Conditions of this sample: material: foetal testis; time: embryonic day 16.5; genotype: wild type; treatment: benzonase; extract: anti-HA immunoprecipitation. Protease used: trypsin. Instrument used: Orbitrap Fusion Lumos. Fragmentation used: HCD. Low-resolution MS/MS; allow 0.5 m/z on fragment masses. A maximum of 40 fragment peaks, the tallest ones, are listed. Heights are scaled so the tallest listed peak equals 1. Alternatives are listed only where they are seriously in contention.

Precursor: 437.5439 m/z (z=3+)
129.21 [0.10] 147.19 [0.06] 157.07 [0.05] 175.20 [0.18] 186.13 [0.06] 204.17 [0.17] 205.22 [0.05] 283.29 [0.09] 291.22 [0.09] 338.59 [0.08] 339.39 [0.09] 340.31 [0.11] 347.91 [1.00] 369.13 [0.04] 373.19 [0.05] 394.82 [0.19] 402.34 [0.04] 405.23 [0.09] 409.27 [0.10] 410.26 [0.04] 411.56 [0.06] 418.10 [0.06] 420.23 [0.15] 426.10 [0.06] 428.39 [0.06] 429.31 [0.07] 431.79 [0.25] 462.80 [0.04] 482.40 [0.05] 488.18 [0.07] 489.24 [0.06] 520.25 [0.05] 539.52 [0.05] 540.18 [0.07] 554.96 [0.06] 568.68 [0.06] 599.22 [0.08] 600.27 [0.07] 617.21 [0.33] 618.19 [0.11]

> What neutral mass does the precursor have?
Result 1309.610 Da; calc: (m/z − 1.00728) × 3.

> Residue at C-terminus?
Residue: arginine (R).

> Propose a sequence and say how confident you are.
ETRDDERPHR
Estimated confidence: 99%

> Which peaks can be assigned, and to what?
175.20 (y_1) | 283.29 (y_4²⁺) | 347.91 (y_5²⁺) | 394.82 (y_9³⁺) | 405.23 (y_6²⁺) | 409.27 (y_3) | 431.79 (prec-H2O³⁺) | 462.80 (y_7²⁺) | 617.21 (b_5) | 618.19 (b_5 13C)

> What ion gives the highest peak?
The signal at m/z 347.91 corresponds to y_5²⁺, namely the last 5 residues (ERPHR), charge 2+.

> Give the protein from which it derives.
Eukaryotic translation initiation factor 3 subunit A (Eif3a, P23116), residues 921 to 930.

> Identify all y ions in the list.
y1, y3, y4, y5, y6, y7 and y9.